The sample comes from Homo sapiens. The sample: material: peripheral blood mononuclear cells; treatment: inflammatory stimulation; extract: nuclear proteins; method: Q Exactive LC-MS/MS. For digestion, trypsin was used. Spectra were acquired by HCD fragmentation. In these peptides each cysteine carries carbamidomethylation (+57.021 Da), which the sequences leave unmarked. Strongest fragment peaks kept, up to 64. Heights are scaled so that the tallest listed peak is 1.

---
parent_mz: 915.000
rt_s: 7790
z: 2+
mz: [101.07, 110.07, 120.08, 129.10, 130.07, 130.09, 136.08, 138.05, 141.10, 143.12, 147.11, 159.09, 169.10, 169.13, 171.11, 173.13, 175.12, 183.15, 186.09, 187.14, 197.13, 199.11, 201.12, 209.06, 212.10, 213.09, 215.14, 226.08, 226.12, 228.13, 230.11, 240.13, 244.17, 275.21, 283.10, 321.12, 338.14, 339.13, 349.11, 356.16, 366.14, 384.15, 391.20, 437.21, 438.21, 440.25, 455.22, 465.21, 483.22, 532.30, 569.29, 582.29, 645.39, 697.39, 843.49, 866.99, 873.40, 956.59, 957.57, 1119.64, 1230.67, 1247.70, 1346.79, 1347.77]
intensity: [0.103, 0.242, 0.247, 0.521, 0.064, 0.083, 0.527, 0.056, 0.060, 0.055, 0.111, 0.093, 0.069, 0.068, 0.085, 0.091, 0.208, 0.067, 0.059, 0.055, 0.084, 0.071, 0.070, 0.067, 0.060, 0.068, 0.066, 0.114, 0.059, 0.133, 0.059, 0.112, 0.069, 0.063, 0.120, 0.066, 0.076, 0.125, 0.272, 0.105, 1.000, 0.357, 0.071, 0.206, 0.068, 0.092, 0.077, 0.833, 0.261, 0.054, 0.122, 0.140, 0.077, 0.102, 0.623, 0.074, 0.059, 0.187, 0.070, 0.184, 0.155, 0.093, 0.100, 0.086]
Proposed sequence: [-17.0265]-QNGTVVQYLPTLQEKK
Chance of being right: 0.90
Elemental formula: C82H133N21O26 | Matched intensity: 71% | Protein match: Nuclear pore complex protein Nup214 (NUP214, P35658) | Residues: 212-227 | Organism: Homo sapiens | Measured neutral mass: 1827.985 Da | Residues whose order the peaks leave open: Q1-N2, P10-T11, Q13-E14
Fragment annotation: 366.14 b4-H2O | 465.21 b5-H2O | 843.49 y7 | 136.08 Y immonium | 129.10 y1-H2O | 384.15 b4 | 483.22 b5 | 956.59 y8 | 1119.64 y9 | 1230.67 y10-NH3 | 582.29 b6 | 228.13 internal-VQ | 569.29 internal-PTLQE | 283.10 b3 | 226.08 b2 | 147.11 y1 | 356.16 a4 | 101.07 Q immonium | 697.39 internal-PTLQEK | 1247.70 y10 | 440.25 internal-PTLQ | 173.13 internal-TV-CO | 171.11 internal-PT-CO | 197.13 internal-TL-H2O | 130.09 y1-NH3 | 645.39 y5 | 455.22 a5 | 391.20 internal-VQY | 199.11 internal-PT | 201.12 internal-TV | 209.06 b2-NH3 | 215.14 internal-TL | 275.21 y2 | 873.40 b8 | 187.14 internal-TL-CO | 532.30 y4